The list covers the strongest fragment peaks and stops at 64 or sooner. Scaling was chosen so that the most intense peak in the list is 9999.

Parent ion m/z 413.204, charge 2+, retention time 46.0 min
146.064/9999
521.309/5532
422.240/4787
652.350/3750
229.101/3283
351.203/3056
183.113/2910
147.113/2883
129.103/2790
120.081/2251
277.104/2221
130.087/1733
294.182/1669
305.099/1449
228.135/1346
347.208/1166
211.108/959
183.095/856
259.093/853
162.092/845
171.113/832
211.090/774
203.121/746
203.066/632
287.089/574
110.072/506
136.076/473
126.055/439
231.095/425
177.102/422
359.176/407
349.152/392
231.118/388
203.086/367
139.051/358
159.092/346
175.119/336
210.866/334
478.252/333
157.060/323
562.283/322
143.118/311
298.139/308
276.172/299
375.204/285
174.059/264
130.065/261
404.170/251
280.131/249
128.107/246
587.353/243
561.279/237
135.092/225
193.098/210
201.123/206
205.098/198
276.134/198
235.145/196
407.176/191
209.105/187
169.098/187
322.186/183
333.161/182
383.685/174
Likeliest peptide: [+42.0106]-MMVAGFK [moderate]
Matched peaks: [(120.081, "F immonium"), (129.103, "y1-H2O"), (130.087, "y1-NH3"), (143.118, "int VA-CO"), (146.064, "a1"), (147.113, "y1"), (171.113, "int VA"), (174.059, "b1"), (177.102, "int GF-CO"), (203.121, "int MV-CO"), (205.098, "int GF"), (228.135, "int VAG"), (231.118, "int MV"), (276.134, "int AGF"), (276.172, "y2-H2O"), (277.104, "a2"), (287.089, "b2-H2O"), (294.182, "y2"), (305.099, "b2"), (351.203, "y3"), (359.176, "int MVAG"), (375.204, "int VAGF"), (404.170, "b3"), (422.240, "y4"), (521.309, "y5"), (652.350, "y6")]

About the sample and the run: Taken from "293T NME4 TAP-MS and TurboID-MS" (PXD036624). Derived from Homo sapiens. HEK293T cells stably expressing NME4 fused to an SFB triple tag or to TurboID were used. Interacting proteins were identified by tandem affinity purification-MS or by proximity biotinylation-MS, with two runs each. Sample conditions: strain: HEK293T; material: cells; treatment: bait: NME4. Cleavage enzyme: trypsin. Instrument = Q Exactive HF; fragmentation = HCD.